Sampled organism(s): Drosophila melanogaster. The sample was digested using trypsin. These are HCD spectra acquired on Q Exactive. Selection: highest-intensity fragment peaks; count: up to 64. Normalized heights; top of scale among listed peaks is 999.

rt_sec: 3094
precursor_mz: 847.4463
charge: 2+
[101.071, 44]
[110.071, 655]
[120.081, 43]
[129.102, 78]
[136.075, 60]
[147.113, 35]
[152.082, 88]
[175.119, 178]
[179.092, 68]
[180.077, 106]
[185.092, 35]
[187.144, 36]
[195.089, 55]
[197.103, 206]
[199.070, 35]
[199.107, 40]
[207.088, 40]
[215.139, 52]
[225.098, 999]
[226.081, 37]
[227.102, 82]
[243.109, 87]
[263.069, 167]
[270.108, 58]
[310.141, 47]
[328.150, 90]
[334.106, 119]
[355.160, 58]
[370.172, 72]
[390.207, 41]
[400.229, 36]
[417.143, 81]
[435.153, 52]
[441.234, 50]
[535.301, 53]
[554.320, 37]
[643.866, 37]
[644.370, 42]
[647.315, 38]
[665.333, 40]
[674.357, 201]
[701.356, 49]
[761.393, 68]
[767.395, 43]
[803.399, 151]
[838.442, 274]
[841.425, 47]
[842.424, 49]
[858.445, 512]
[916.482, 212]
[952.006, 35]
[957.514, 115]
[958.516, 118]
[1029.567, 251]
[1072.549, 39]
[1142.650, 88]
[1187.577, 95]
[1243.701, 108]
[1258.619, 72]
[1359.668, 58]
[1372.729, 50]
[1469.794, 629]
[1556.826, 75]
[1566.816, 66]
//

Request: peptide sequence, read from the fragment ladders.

Given a precursor m/z of 847.4463 and a charge of 2+, the neutral mass equals 1692.878 Da.

From a start of water plus a proton (19.018), the y ions read from the C-terminal end:
y1 175.119: +156.101 = R
y3 390.207: +215.088 = a gap, perhaps N + T, or Q + S
y ion 674.357: +284.150 = a gap, perhaps Q + R
y ion 803.399: +129.042 = E
y ion 916.482: +113.083 = L/I
y ion 1029.567: +113.085 = L/I
y ion 1142.650: +113.083 = L/I
y ion 1243.701: +101.051 = T
y ion 1372.729: +129.028 = E
y ion 1469.794: +97.065 = P
y ion 1556.826: +87.032 = S
Difference between MH+ and the last y ion: 137.06 = H

From these steps alone: HSPETLLLE[284.150 Da][215.088 Da]R. Read L as L or I.

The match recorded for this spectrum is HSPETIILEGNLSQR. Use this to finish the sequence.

- GNL: calculated 284.148, observed 284.150
- SQ: calculated 215.091, observed 215.088
Peptide mass: 1692.879 Da (calculated).

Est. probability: 99%
Fragment annotation:
101.071 → Imm-Q
110.071 → Imm-H
175.119 → y1
185.092 → SP internal
187.144 → TI-CO internal
197.103 → a2
199.107 → PE-CO internal
207.088 → b2-H2O
215.139 → TI internal
225.098 → b2
227.102 → PE internal
310.141 → PET-H2O internal
328.150 → PET internal
390.207 → y3
441.234 → PETI internal
554.320 → PETII internal
647.315 → b6-H2O
674.357 → y6
803.399 → y7
838.442 → precursor-H2O^2
916.482 → y8
1029.567 → y9
1142.650 → y10
1243.701 → y11
1372.729 → y12
1469.794 → y13
1556.826 → y14